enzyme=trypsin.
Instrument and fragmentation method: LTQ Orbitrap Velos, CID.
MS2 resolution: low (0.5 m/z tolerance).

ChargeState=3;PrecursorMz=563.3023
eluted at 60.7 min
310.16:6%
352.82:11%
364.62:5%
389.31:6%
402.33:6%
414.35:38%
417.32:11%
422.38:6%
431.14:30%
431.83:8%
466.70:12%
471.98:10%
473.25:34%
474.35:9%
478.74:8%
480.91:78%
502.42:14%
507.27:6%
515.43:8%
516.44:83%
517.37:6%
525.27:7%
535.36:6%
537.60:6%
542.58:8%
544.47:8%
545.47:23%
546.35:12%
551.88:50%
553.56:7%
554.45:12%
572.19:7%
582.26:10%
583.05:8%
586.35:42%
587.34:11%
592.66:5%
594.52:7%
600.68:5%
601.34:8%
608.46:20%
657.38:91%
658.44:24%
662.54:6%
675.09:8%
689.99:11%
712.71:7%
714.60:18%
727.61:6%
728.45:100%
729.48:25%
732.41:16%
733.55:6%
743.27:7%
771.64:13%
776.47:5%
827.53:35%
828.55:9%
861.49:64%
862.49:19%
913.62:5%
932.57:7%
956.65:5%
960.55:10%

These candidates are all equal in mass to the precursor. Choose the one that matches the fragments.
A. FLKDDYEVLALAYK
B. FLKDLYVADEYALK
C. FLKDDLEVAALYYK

C (FLKDDLEVAALYYK).

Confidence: almost certain, 99%
Marked peaks: y2 = 310.16, b3 = 389.31, y7++ = 414.35, b7++ = 431.14, b8-H2O++ = 471.98, y3 = 473.25, y3 13C = 474.35, y8++ = 478.74, b8++ = 480.91, b9++ = 516.44, y9++ = 535.36, b10++ = 551.88, y4 = 586.35, y4 13C = 587.34, b5-H2O = 601.34, b11++ = 608.46, y5 = 657.38, y5 13C = 658.44, b12++ = 689.99, y12++ = 714.60, y6 = 728.45, y6 13C = 729.48, b6 = 732.41, b6 13C = 733.55, b13++ = 771.64, y7 = 827.53, y7 13C = 828.55, b7 = 861.49, b7 13C = 862.49, y8 = 956.65, b8 = 960.55